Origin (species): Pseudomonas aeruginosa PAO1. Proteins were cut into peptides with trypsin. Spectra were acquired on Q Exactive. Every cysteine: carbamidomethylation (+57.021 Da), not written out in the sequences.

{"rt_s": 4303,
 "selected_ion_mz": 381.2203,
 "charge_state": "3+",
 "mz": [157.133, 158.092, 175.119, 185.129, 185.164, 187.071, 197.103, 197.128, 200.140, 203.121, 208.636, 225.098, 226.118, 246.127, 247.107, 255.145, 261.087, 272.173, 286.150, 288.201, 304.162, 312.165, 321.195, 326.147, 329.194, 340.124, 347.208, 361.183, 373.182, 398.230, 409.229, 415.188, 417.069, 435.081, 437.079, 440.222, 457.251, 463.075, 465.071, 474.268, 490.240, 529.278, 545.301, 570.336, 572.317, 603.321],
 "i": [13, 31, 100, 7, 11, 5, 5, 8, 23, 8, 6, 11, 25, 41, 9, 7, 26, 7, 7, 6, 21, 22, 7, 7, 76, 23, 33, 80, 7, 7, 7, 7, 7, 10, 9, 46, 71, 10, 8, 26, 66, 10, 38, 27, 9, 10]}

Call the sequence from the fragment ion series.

Precursor m/z = 381.2203, charge = 3+, neutral mass = 1140.639 Da.

y ladder as read from the C-terminus, with water plus a proton (19.018) as the base:
y1 175.119: +156.101 = R
y2 272.173: +97.054 = P
y3 329.194: +57.021 = G
y4 457.251: +128.057 = Q
y5 570.336: +113.085 = L/I
Last y ion to whole peptide (MH+): 571.31 = an unresolved gap

We read the b series from the N-terminus, starting from a proton (1.007):
b2 200.140: +199.133 = possibly A + K (order not shown)
b3 347.208: +147.068 = F
b5 572.317: +225.109 = possibly P + Q (order not shown)

Combined: [gap 199.133]F[gap 225.109]LQGPR. These steps give only the mass of each gap. Any L could be I.

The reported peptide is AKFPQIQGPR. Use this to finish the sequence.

199.133 Da is AK, whose residues add up to 199.132.
225.109 Da is PQ, whose residues add up to 225.111.
Total: 1140.640 Da calculated, 1140.639 Da from the precursor.

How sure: 99%
Fragment annotation:
175.119	y1
272.173	y2
329.194	y3
457.251	y4
570.336	y5
398.230	y7++
200.140	b2
347.208	b3
572.317	b5
158.092	y1-NH3
255.145	y2-NH3
312.165	y3-NH3
440.222	y4-NH3
226.118	int(PQ)